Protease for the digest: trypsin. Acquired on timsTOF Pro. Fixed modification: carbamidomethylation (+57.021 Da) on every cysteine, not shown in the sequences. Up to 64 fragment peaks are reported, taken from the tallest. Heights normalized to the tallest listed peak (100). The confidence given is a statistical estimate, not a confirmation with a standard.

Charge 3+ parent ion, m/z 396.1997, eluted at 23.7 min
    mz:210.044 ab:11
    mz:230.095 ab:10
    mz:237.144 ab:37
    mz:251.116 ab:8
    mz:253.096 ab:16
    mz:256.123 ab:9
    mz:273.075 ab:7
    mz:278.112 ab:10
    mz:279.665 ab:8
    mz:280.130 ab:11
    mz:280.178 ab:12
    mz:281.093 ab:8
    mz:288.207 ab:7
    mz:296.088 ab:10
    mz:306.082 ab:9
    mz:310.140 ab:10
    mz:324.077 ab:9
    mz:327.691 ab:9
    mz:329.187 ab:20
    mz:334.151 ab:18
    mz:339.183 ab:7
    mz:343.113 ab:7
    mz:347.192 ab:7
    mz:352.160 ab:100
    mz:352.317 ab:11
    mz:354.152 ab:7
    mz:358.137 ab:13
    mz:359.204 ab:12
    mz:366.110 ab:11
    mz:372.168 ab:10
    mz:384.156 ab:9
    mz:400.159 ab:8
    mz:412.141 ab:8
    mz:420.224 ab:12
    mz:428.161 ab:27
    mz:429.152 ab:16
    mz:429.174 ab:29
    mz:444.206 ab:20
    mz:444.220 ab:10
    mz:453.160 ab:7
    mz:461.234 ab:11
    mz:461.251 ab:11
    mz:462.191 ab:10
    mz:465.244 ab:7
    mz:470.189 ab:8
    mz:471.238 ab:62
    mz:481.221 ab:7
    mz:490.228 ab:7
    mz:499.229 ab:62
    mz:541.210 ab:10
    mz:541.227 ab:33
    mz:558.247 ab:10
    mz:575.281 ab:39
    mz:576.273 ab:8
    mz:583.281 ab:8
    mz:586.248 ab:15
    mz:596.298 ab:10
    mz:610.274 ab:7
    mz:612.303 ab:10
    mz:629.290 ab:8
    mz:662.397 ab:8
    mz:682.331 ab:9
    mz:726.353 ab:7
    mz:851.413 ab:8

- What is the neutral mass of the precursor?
  It comes to 1185.577 Da, via (m/z − 1.00728) × 3.

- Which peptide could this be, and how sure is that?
  VHDFLNNEAK
How sure: firm

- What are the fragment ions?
  b3-H2O (334.151), y3 (347.192), b3 (352.160), internal NNE (358.137), internal HDF (400.159), internal NNEA (429.174), y4-NH3 (444.206), y4 (461.234), b4-H2O (481.221), internal DFLN (490.228), b4 (499.229), y5-NH3 (558.247), y5 (575.281), b6 (726.353)

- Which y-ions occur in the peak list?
  y3, y4 and y5.

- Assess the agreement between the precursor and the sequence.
  The deviation from the calculated m/z of 396.1999 is -0.5 ppm.

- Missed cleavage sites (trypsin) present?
  Missed cleavages: none.